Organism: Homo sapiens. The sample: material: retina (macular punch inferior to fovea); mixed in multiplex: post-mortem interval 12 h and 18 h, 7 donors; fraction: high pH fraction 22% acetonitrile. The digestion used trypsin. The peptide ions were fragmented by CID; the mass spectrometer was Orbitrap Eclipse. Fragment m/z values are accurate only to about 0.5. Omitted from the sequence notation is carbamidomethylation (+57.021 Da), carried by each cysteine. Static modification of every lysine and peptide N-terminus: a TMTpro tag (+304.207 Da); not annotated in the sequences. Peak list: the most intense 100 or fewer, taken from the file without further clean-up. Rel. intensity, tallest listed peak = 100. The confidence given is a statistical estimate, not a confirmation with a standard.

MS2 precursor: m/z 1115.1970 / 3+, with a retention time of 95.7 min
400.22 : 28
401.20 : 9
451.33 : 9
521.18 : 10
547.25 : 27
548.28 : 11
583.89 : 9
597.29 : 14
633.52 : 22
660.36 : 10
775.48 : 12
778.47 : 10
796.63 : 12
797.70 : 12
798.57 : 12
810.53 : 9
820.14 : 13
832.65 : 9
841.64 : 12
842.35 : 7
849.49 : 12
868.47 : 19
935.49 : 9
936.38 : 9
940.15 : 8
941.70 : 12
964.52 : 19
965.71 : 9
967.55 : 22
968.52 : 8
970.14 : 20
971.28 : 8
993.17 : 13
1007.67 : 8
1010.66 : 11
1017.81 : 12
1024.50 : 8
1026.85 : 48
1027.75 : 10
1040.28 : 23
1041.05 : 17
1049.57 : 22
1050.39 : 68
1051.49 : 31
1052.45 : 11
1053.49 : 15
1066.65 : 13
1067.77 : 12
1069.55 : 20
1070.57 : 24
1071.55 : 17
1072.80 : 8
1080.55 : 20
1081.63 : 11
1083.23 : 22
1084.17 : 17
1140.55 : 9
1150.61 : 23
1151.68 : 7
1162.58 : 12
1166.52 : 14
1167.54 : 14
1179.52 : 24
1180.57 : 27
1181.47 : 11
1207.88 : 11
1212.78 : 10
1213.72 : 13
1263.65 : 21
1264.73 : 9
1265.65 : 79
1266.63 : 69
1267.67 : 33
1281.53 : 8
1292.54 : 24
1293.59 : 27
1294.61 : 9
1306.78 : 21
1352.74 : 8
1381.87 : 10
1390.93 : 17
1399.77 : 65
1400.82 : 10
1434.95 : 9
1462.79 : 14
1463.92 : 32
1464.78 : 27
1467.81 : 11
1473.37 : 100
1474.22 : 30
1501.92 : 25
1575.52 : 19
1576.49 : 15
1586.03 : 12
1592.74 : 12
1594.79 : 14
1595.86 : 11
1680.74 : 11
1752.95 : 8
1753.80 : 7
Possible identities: {"ASSDLCDLVSNQSAEGLLEDCDLFGPAR": 0.99}
Mods: only the fixed ones
Chemical formula: C133[13C]7H224N36[15N]2O52S2
Calculated mass: 3342.5669 Da
Precursor error: +0.7 ppm
Bonds covered: 17 of 27
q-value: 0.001
Source protein: Zinc finger MYM-type protein 3 (ZMYM3, Q14202)
Protein positions: 948-975
Organism: Homo sapiens
Precursor neutral mass: 3342.569 Da
Marked peaks:
- 400.22: y4
- 401.20: y4 M+1
- 547.25: y5
- 548.28: y5 M+1
- 660.36: y6
- 775.48: y7
- 778.47: b5
- 796.63: y14^2+
- 935.49: y8
- 941.70: b15^2+
- 970.14: b16^2+
- 1026.85: b17^2+
- 1040.28: y19^2+
- 1050.39: y9
- 1051.49: y9 M+1
- 1053.49: b7
- 1083.23: b18^2+
- 1166.52: b8
- 1179.52: y10
- 1265.65: b9
- 1266.63: b9 M+1
- 1292.54: y11
- 1352.74: b10
- 1462.79: y13
- 1463.92: b24-H2O^2+
- 1594.79: b12
- 1595.86: b12 M+1
- 1752.95: b14
- 1753.80: b14 M+1